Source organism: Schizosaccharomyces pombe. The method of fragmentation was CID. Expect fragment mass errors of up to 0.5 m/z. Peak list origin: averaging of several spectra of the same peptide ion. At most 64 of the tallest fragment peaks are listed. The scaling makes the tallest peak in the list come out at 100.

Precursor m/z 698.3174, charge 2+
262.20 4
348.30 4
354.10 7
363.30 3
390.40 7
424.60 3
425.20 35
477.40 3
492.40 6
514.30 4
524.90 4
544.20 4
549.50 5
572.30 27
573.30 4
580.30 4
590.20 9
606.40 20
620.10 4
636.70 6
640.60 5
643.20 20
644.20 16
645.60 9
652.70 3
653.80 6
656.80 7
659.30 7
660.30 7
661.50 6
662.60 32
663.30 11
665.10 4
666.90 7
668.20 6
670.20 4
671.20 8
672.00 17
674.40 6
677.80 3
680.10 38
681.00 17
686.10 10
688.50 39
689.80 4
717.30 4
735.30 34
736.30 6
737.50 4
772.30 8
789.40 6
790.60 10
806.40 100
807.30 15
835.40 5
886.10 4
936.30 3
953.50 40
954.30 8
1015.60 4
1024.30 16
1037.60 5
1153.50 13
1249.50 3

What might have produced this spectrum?
#1 ELEAFAENETDK (very strong, 99%)

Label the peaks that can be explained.
y2+ 262.20; b3-H2O+ 354.10; y3+ 363.30; b4-H2O+ 425.20; y8++ 477.40; y4+ 492.40; b5-H2O+ 572.30; b5-H2O+ M+1 573.30; b5+ 590.20; y5+ 606.40; b6-H2O+ 643.20; y6-H2O+ 717.30; y6+ 735.30; y6+ M+1 736.30; b7-H2O+ 772.30; y7-NH3+ 789.40; b7+ 790.60; y7+ 806.40; y7+ M+1 807.30; y8+ 953.50; b9-H2O+ 1015.60; y9+ 1024.30; y10+ 1153.50

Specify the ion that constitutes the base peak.
It is y7+ at m/z 806.40: the last 7 residues (AENETDK), charge 1+.

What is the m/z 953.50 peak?
Peak at m/z 953.50, assigned y8+: the last 8 residues (FAENETDK), charge 1+.

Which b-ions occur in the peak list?
b5 and b7.

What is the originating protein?
Uncharacterized protein C1105.01 (SPBC1105.01, Q9Y824), residues 911 to 922.